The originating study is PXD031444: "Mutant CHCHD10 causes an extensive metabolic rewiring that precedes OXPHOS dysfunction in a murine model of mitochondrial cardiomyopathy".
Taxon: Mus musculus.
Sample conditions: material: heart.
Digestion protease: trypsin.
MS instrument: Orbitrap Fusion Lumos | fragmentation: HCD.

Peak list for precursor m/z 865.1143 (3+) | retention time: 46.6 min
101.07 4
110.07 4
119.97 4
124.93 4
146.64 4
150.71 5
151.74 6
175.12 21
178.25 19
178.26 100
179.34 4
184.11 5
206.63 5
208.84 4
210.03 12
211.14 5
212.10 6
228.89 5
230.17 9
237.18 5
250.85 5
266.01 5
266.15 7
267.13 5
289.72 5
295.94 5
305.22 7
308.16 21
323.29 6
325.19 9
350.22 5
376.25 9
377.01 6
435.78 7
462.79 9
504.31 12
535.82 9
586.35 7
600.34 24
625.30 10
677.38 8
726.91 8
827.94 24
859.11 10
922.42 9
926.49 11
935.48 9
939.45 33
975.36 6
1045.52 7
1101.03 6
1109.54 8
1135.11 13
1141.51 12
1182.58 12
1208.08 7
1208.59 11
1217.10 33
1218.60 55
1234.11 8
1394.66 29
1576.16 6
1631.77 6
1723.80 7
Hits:
* (+304.21)-AQPLRAEEPGVSDQSVFSSER (99%)
Modified residues: a TMTpro tag on the N-terminus | Error: +4.1 ppm | Share of listed intensity explained: 40% | Bonds covered: 11 of 20 | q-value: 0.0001 | Taxon: Mus musculus | Order not shown by the fragments: P3-R5, A6-E7, P9-G10, S12-D13, Q14-S15, F17-E20
Identified fragments:
| m/z | ion |
|---|---|
| 939.45 | y8 |
| 1394.66 | y13 |
| 827.94 | b13²⁺ |
| 600.34 | b8²⁺ |
| 175.12 | y1 |
| 504.31 | b2 |
| 1141.51 | y10 |
| 926.49 | b15-H2O²⁺ |
| 625.30 | y5 |
| 859.11 | precursor-H2O³⁺ |
| 376.25 | b1 |
| 935.48 | b15²⁺ |
| 535.82 | b7²⁺ |
| 922.42 | y8-NH3 |
| 462.79 | b6-NH3²⁺ |
| 726.91 | b11²⁺ |
| 677.38 | b10²⁺ |
| 1109.54 | y20²⁺ |
| 435.78 | b5²⁺ |
| 1723.80 | y16 |
| 1045.52 | y19²⁺ |
| 305.22 | intact tag |
| 1101.03 | y20-NH3²⁺ |
| 101.07 | imm Q |